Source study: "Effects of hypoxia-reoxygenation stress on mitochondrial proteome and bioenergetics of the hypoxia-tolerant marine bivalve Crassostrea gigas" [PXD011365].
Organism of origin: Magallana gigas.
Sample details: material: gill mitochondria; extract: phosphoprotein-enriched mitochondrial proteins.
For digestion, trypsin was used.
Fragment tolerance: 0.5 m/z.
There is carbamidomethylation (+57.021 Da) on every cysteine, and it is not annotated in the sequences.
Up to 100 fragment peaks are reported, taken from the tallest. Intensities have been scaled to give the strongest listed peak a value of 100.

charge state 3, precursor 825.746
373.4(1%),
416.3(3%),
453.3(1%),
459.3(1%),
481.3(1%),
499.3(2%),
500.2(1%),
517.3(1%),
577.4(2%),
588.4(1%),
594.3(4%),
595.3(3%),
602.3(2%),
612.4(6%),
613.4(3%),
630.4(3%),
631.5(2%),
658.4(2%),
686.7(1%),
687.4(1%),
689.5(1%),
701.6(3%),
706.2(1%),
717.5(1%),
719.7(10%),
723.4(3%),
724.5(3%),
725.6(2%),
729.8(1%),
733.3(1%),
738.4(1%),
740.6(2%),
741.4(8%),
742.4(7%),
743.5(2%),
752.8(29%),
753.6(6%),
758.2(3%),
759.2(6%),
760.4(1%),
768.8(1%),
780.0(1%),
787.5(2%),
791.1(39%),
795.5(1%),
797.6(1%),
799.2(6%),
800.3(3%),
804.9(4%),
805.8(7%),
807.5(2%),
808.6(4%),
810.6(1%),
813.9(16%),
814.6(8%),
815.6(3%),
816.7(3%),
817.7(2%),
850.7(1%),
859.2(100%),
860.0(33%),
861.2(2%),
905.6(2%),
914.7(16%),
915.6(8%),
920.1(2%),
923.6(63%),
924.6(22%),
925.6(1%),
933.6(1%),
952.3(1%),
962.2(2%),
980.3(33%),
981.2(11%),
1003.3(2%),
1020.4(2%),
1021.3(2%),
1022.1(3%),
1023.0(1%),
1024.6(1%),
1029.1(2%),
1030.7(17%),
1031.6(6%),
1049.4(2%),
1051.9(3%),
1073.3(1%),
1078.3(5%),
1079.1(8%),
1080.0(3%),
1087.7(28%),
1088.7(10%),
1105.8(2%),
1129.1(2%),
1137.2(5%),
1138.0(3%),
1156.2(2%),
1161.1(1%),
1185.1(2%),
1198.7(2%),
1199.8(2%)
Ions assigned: 807.5 [y7], 859.2 [y16^2], 923.6 [y17^2], 980.3 [y18^2], 1030.7 [y19^2], 1087.7 [y20^2], 1137.2 [y21^2], 416.3 [b4], 630.4 [b6], 791.1 [b15^2], 914.7 [y17-H2O^2], 499.3 [b5-H2O], 612.4 [b6-H2O], 741.4 [b7-H2O]
Proposed peptide: TTVNTLEPPLFSSHGSNAYLGNR
Confidence: 99%
PTMs: none; Theoretical neutral mass: 2474.2190 Da; Observed mass: 2474.216 Da